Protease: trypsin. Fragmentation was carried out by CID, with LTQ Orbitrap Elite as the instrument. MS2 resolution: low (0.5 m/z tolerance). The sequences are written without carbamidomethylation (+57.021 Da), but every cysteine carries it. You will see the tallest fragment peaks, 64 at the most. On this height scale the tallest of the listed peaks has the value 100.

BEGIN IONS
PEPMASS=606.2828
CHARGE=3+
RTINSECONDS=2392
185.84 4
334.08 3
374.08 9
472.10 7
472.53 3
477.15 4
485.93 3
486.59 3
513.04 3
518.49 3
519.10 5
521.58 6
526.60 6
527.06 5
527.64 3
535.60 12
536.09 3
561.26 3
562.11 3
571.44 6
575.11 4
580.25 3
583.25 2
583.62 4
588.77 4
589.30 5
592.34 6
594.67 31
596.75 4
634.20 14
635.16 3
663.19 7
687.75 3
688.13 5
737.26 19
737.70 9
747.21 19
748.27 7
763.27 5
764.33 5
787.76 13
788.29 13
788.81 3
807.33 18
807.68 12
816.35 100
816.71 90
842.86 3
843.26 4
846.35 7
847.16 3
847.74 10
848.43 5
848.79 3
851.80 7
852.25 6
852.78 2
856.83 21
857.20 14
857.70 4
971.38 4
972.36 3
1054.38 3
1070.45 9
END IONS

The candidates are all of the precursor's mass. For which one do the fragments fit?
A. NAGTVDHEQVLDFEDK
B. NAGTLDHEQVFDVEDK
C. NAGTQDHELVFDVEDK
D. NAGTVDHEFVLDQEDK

D = NAGTVDHEFVLDQEDK.

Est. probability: 99%
Explained peaks: 816.35 (y14^2) | 747.21 (y6) | 737.26 (y12^2) | 807.33 (y14-H2O^2 or b8-NH3) | 634.20 (y5) | 788.29 (y13^2) | 535.60 (b10^2) | 1070.45 (b10) | 374.08 (y3-NH3 or y6^2) | 846.35 (y7) | 748.27 (y6 isotope) | 851.80 (y15^2) | 592.34 (b11^2) | 519.10 (y4) | 971.38 (b9) | 687.75 (y11^2) | 847.16 (y7 isotope) | 635.16 (y5 isotope)